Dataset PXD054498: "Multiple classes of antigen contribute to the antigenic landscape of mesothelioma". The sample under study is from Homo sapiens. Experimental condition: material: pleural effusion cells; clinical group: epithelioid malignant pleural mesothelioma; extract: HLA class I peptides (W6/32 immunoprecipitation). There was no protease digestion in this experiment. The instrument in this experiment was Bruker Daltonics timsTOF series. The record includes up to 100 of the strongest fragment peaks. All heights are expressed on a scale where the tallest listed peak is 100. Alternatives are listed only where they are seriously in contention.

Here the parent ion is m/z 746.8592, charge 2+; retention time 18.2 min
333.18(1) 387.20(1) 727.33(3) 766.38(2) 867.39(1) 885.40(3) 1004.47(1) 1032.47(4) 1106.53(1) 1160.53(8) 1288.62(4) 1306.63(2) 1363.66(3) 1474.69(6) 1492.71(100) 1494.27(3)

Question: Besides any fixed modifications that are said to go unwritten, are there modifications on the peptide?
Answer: No, none.

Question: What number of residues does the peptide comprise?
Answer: A total of 13 residues.

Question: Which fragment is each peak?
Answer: {"333.18": "y2", "387.20": "b3", "727.33": "b7", "766.38": "y6", "867.39": "b9-H2O", "885.40": "b9", "1004.47": "a10", "1032.47": "b10", "1106.53": "y10", "1160.53": "b11", "1288.62": "b12", "1363.66": "y12", "1492.71": "parent"}

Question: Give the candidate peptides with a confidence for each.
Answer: ETRPAGDGTFQKW
Assignment confidence: 99%